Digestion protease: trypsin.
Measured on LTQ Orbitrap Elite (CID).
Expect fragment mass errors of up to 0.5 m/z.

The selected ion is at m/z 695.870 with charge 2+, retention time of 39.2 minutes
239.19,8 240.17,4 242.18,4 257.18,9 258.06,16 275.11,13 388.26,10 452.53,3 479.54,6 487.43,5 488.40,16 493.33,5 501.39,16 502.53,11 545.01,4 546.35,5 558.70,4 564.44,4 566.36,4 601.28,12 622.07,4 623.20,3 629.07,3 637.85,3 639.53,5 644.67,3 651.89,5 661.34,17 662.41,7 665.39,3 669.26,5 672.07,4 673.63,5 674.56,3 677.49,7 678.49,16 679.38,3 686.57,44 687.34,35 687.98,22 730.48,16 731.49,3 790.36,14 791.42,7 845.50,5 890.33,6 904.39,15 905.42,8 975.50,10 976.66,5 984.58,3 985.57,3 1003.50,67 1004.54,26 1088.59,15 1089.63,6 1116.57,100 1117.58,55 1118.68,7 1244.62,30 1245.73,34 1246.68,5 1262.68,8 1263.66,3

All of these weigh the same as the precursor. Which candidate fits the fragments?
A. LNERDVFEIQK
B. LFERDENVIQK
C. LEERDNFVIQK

B fits best. b and y ions that find a matching peak: 9 for A, 19 for B and 12 for C.

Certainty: confident
Marked peaks: [(1116.57, "b9"), (1003.50, "b8"), (1117.58, "b9 isotope"), (686.57, "precursor-H2O^2"), (1244.62, "b10"), (1004.54, "b8 isotope"), (661.34, "b5"), (501.39, "y8^2"), (258.06, "y2-NH3"), (730.48, "y6"), (904.39, "b7"), (1088.59, "a9"), (790.36, "b6"), (275.11, "y2"), (601.28, "y5"), (975.50, "a8"), (388.26, "y3"), (257.18, "y2-H2O"), (905.42, "b7 isotope"), (662.41, "b5 isotope"), (791.42, "b6 isotope"), (546.35, "b4"), (487.43, "y4"), (845.50, "y7"), (731.49, "y6 isotope"), (984.58, "y8-NH3")]